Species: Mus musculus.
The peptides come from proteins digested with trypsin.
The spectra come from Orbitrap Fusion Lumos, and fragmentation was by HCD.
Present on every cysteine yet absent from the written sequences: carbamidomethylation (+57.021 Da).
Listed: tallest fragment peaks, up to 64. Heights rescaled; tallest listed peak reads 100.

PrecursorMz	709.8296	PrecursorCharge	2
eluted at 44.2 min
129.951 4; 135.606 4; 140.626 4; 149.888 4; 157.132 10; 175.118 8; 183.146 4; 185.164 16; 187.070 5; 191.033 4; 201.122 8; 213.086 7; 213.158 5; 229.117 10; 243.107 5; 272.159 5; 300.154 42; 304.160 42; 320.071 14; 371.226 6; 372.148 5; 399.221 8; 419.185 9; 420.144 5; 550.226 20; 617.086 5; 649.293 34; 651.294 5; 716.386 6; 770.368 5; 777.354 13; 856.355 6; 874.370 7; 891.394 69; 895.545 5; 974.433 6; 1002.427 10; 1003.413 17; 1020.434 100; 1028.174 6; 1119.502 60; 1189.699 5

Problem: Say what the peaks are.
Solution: 175.118 -> y1 +R | 304.160 -> y2 +T(+27.99) | 419.185 -> y3 +D | 550.226 -> y4 +M | 649.293 -> y5 +V | 777.354 -> y6 +Q | 891.394 -> y7 +N | 1020.434 -> y8 +E | 1119.502 -> y9 +V | 187.070 -> b2 +AD | 300.154 -> b3 +I | 399.221 -> b4 +V | 770.368 -> b7 +ENQ | 874.370 -> y7-NH3 | 1002.427 -> y8-H2O | 1003.413 -> y8-NH3 | 272.159 -> a3 | 371.226 -> a4 | 185.164 -> internal IV-CO | 201.122 -> internal DI-CO | 213.158 -> internal IV | 229.117 -> internal DI | 243.107 -> internal NQ | 372.148 -> internal ENQ

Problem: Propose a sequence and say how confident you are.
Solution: ADIVENQVMDT(+27.99)R (prob. 90%)

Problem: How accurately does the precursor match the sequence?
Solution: We calculate m/z 709.8326, so the error is -4.3 ppm.

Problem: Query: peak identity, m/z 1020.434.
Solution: The peak at m/z 1020.434 comes from y8, that is, the last 8 residues (ENQVMDTR), charge 1+.

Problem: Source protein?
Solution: Glutathione S-transferase Mu 1 (Gstm1, P10649), residues 97 to 108.

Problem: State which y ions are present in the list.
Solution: y1, y2, y3, y4, y5, y6, y7, y8 and y9.